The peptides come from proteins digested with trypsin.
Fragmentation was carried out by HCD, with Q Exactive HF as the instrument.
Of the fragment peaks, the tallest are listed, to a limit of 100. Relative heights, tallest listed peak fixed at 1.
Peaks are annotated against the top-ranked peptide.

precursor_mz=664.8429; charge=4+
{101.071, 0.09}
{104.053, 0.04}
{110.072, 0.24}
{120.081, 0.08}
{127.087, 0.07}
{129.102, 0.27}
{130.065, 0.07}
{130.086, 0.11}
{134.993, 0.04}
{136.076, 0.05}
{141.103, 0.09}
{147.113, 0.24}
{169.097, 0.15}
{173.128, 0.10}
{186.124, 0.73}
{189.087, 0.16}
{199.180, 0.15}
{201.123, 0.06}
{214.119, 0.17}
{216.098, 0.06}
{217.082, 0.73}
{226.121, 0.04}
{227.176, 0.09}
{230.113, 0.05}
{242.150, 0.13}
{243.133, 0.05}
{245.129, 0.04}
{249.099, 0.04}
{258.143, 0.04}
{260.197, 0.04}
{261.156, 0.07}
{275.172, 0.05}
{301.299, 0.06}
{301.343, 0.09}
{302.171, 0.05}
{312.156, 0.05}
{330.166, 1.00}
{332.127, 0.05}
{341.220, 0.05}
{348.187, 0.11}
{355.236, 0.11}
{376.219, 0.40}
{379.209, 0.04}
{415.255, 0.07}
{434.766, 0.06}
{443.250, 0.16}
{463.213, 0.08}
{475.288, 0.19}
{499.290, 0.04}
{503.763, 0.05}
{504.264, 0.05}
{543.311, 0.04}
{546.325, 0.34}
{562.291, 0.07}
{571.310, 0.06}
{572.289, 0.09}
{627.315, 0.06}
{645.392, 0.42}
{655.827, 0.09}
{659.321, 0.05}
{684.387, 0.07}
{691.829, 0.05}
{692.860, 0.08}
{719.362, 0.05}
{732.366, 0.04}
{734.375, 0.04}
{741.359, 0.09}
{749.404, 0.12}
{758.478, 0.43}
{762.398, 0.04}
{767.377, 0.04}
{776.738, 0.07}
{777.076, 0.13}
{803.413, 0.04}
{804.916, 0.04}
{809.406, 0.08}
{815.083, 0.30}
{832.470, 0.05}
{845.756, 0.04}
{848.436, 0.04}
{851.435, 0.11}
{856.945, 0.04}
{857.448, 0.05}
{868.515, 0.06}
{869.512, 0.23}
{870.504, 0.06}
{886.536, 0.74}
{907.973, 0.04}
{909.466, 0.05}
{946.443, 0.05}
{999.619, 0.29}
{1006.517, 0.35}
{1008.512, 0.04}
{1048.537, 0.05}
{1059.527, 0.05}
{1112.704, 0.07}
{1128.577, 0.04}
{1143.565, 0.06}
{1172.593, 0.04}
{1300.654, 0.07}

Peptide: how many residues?
Residue count: 23.

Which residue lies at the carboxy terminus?
That is lysine (K).

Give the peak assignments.
a2 (186.124); y9 (1006.517); y21+++ (815.083); y1-H2O (129.102); H immonium (110.072); y1 (147.113); b2 (214.119); y20+++ M+1 (777.076); y13++ (749.404); y1-NH3 (130.086); int QLL (355.236); y3 (348.187); Q immonium (101.071); y10++ (572.289); F immonium (120.081); y4 (463.213); y12++ (692.860); y20+++ (776.738); y2 (261.156); y11-H2O++ (627.315); y10 (1143.565); y9++ M+1 (504.264); y15++ M+1 (857.448); y9++ (503.763); y8 (909.466); y7 (762.398); y14-NH3++ (804.916); y15-NH3++ (848.436); y15++ (856.945); int LQH (379.209)

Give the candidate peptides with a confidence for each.
NVDARWTTSQLLQHPFVTVDSNK - 99%

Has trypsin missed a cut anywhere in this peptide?
After R5; 1 in total.

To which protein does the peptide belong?
STE20-like serine/threonine-protein kinase (Slk, O54988), residues 276 to 298.

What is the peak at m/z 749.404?
m/z 749.404 is due to y13++, that is, the last 13 residues (LLQHPFVTVDSNK), charge 2+.